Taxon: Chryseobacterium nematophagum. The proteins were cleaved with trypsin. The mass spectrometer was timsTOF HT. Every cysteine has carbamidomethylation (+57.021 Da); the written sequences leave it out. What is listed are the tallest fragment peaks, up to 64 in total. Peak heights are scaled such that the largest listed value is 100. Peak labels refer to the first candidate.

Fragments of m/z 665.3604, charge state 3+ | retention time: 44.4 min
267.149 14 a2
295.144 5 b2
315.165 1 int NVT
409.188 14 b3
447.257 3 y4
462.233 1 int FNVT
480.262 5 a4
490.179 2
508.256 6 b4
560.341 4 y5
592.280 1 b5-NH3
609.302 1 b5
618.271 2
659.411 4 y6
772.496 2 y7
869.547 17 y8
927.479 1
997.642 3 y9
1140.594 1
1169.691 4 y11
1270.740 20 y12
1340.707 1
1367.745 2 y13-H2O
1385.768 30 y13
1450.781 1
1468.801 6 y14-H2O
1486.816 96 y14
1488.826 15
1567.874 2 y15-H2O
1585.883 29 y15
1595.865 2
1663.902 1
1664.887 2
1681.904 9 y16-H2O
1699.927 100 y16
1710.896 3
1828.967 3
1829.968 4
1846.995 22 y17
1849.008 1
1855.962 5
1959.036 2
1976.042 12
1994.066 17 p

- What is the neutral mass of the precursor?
  The value is 1993.059 Da, the product of (m/z − 1.00728) and 3.

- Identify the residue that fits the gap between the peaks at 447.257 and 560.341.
  The step is 113.084; leucine or isoleucine (L/I) has residue mass 113.084 and matches it.

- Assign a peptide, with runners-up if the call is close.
  1. FFNVTN[Deamidated]TGDKPLVLSNVK [99%]